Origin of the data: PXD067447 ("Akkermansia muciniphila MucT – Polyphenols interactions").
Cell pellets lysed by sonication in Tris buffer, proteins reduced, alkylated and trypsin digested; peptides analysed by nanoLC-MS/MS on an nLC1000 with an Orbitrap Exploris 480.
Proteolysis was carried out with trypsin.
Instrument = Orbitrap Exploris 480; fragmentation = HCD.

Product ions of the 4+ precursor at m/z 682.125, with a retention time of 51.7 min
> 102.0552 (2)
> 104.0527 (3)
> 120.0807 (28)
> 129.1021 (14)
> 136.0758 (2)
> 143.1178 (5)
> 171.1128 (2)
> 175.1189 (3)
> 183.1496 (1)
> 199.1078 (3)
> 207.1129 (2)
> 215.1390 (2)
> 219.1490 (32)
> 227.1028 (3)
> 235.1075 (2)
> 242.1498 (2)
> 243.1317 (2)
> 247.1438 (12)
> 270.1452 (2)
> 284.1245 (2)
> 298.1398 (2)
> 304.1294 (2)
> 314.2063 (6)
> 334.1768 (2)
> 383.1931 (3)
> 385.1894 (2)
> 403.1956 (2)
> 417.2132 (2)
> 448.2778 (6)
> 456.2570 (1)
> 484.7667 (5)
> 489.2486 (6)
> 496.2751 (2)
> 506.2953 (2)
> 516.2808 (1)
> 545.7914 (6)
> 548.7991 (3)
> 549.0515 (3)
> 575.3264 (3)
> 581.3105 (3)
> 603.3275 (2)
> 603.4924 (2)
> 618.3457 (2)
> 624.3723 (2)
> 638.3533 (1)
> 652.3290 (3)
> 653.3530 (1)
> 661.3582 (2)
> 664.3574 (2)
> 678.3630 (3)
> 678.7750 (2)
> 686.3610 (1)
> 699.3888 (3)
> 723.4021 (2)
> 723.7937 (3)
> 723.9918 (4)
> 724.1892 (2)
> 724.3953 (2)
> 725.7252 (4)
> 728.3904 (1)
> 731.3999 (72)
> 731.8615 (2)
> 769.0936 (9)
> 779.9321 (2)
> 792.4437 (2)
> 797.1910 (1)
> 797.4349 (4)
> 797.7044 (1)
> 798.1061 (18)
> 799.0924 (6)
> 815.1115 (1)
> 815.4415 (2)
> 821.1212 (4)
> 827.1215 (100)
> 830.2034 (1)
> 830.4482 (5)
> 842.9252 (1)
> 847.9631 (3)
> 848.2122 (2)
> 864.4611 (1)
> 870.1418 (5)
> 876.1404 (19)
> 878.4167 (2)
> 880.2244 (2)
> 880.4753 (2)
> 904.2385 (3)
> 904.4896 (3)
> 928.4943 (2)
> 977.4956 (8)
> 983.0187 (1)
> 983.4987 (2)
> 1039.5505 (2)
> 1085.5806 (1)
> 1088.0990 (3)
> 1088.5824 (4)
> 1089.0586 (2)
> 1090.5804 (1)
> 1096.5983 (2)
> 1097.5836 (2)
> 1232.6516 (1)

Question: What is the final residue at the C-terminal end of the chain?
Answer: R (arginine).

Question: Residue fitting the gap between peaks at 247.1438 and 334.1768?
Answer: Difference 87.0330, in line with serine (S) (residue mass 87.0320).

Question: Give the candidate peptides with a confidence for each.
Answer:
- VFSSLPIEEIRGELMEALRVPSPR: near certain

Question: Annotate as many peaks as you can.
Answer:
imm. E 102.0552
imm. M 104.0527
imm. F 120.0807
y1 175.1189
int FS-28 207.1129
a2 219.1490
int FS 235.1075
b2 247.1438
b3 334.1768
b4-18 403.1956
y8^2 448.2778
y4 456.2570
b5-18 516.2808
y15^3 575.3264
y16^3 618.3457
y17^3 661.3582
y12^2 699.3888
b19^3 724.3953
y19^3 731.3999
y20^3 769.0936
y14-17^2 797.4349
y21^3 798.1061
y22^3 827.1215
y23^3 876.1404
y17-17^2 983.0187
y18-17^2 1039.5505
y19^2 1096.5983
b10-18 1097.5836

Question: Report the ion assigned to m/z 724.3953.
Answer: m/z 724.3953 = b19^3; the first 19 residues (VFSSLPIEEIRGELMEALR), charge 3+.